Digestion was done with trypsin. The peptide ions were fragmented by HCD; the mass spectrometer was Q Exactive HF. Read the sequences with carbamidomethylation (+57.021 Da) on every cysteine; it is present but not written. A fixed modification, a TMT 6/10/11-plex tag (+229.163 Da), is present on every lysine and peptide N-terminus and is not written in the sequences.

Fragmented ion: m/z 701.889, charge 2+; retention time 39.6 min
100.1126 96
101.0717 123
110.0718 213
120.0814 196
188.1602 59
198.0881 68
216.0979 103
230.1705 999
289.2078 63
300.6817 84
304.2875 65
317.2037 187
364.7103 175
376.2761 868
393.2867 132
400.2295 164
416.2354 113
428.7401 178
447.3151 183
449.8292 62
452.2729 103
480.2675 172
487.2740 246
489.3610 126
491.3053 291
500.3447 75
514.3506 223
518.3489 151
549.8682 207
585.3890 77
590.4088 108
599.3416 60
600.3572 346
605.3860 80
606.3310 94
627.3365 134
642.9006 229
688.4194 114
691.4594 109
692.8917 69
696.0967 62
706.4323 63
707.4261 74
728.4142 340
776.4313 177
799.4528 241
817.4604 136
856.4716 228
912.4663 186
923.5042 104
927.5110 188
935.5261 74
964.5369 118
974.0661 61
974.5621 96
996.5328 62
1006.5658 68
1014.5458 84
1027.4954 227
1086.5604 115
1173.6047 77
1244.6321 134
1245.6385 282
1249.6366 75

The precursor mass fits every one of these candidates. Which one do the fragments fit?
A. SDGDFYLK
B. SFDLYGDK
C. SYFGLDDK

C, peptide SYFGLDDK. Per candidate, the matched b and y ions number 5 for A, 6 for B and 11 for C.

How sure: almost certain, 99%
Annotation: 120.0814 = imm. F, 230.1705 = tag ion, 289.2078 = a1, 317.2037 = b1, 376.2761 = y1, 452.2729 = a2, 480.2675 = b2, 491.3053 = y2, 599.3416 = a3, 606.3310 = y3, 627.3365 = b3, 776.4313 = y5, 912.4663 = b6, 923.5042 = y6, 1027.4954 = b7, 1086.5604 = y7
Another precursor seems to contribute: KVVLEAADETTLK, charge 3, m/z 702.10; its peaks: 489.3610 = y2, 590.4088 = y3, 691.4594 = y4, 935.5261 = y6, 1006.5658 = y7